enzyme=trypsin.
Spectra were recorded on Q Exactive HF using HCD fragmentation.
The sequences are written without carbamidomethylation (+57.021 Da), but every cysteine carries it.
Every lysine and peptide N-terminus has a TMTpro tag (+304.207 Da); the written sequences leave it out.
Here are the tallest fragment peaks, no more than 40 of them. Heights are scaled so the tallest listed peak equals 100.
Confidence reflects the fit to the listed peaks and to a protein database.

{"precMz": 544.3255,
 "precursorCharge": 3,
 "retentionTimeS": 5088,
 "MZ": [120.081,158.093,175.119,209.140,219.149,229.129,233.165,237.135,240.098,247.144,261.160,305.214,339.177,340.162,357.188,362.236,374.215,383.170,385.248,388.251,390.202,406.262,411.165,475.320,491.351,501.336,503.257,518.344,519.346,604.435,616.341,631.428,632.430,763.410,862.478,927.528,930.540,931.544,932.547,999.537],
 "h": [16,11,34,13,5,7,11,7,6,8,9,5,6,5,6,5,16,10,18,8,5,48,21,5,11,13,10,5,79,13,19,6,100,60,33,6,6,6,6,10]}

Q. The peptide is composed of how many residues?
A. Length: 11 residues.

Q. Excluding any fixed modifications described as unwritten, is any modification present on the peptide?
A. No, none.

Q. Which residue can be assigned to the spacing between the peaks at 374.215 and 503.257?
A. The two peaks differ by 129.042; this matches glutamate (E), residue mass 129.043.

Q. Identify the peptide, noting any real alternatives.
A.
* TILHVFLEQAR - 0.99

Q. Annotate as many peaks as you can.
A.
175.119	y1 +R
374.215	y3 +QA
503.257	y4 +E
616.341	y5 +L
763.410	y6 +F
862.478	y7 +V
999.537	y8 +H
406.262	b1 +T
519.346	b2 +I
632.430	b3 +L
385.248	b4++ +H
158.093	y1-NH3
229.129	y2-NH3
357.188	y3-NH3
501.336	b2-H2O
491.351	a2
604.435	a3
209.140	internal HV-CO
219.149	internal VF-CO
233.165	internal FL-CO
237.135	internal HV
247.144	internal VF
261.160	internal FL
390.202	internal FLE
120.081	Imm-F
305.214	tag ion

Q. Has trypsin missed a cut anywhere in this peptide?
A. No missed cleavages.